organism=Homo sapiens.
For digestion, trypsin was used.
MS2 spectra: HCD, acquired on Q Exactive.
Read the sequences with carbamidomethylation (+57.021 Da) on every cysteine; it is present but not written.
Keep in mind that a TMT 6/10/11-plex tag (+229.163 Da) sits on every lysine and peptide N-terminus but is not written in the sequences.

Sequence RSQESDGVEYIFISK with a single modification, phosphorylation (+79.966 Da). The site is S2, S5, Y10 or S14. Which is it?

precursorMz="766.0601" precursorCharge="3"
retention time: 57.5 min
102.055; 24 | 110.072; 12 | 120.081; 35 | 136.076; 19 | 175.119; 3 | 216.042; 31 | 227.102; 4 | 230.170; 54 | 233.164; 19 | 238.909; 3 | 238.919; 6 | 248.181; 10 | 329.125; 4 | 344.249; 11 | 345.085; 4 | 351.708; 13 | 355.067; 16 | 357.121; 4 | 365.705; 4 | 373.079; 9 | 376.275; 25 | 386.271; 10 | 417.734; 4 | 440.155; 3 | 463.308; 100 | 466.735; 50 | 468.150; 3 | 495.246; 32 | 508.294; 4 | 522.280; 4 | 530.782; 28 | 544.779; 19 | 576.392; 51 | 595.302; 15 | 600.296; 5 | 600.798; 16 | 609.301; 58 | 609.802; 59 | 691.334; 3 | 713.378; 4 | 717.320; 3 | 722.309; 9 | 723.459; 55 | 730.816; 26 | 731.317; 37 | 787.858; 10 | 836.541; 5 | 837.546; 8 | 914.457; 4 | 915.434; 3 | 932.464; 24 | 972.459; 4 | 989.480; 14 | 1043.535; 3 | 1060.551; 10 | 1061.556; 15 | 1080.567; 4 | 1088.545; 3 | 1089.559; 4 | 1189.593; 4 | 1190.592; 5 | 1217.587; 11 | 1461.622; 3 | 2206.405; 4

The answer is Y10, corresponding to RSQESDGVEY[Phospho]IFISK. The site that agrees with y2 at 463.308, y3 at 576.392 and y4 at 723.459 is Y10 and not S14. The ion evidence from b6 2+ at 466.735, b7 2+ at 495.246 and b9 2+ at 609.301 matches a modified Y10 and not a modification on S5. A fit to b6 2+ at 466.735, b7 2+ at 495.246 and b9 2+ at 609.301 is obtained with Y10 and not with S2.

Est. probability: 99%
Marked peaks: y2 = 463.308; b9 2+ iso1 = 609.802; b9 2+ = 609.301; y4 = 723.459; tag ion = 230.170; y3 = 576.392; b6 2+ = 466.735; b10 2+ iso1 = 731.317; Imm-F = 120.081; b7 2+ = 495.246; Imm-Y(ph) = 216.042; b10 2+ = 730.816; y1 = 376.275; b6 = 932.464; Imm-E = 102.055; b8 2+ = 544.779; Imm-Y = 136.076; internal EY[Phospho]-H2O = 355.067; y6-H2O = 1061.556; b7 = 989.480; b9 = 1217.587; a8 = 1060.551; b1 = 386.271; b10-NH3 2+ = 722.309; internal EY[Phospho] = 373.079; a9 iso1 = 1190.592; b9-H2O 2+ = 600.296; y5 = 836.541; b4-NH3 = 713.378; internal Y[Phospho]I-CO = 329.125; internal Y[Phospho]I = 357.121; a9 = 1189.593; b4 2+ = 365.705; internal EY[Phospho]-CO = 345.085; b6-H2O = 914.457; b7-NH3 = 972.459; b6-NH3 = 915.434; b8 = 1088.545